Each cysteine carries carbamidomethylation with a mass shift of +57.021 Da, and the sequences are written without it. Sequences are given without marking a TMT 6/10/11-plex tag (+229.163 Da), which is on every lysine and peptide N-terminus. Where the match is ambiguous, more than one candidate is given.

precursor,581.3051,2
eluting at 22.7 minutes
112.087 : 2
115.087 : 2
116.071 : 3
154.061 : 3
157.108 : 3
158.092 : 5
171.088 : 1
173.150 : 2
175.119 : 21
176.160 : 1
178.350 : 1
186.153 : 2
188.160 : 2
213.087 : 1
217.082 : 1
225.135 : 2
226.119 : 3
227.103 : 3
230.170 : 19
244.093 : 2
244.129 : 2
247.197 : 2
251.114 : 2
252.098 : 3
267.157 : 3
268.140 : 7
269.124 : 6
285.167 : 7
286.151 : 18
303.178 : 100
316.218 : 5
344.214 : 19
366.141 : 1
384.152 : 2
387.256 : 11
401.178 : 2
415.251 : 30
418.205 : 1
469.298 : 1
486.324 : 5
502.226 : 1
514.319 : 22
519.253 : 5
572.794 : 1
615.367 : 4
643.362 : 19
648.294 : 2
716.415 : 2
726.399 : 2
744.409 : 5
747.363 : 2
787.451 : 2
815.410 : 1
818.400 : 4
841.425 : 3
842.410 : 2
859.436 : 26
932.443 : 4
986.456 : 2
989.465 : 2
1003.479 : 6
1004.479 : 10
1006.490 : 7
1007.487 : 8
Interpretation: NAVETDQR, probability 0.99
Modifications: only the fixed ones; Formula: C44[13C]4H81N14[15N]O18; Error: -2.8 ppm; Backbone bonds with an ion: 7 of 7; Species: Homo sapiens; Measured neutral mass: 1160.596 Da; Stretches of unproven order: none
Fragment assignments: {"imm(R-NH3)": 112.087, "y1-H2O": 157.108, "y1-NH3": 158.092, "y1": 175.119, "int TD": 217.082, "intact tag": 230.170, "int DQ": 244.093, "y2-H2O": 285.167, "y2-NH3": 286.151, "y2": 303.178, "a1": 316.218, "b1": 344.214, "a2": 387.256, "y3-NH3": 401.178, "b2": 415.251, "y3": 418.205, "a3": 486.324, "y4-NH3": 502.226, "b3": 514.319, "y4": 519.253, "precursor-NH3^2": 572.794, "a4": 615.367, "b4": 643.362, "y5": 648.294, "a5": 716.415, "b5-H2O": 726.399, "b5": 744.409, "y6": 747.363, "y7": 818.400, "b6-H2O": 841.425, "b6-NH3": 842.410, "b6": 859.436}

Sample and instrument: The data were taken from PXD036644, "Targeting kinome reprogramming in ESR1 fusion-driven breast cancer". The study covers Homo sapiens and Mus musculus. Recorded for this sample: material: patient-derived xenograft tumor; clinical group: ER-positive breast cancer; fraction: 05. The enzyme used for digestion was trypsin. Acquired on LTQ Orbitrap with HCD.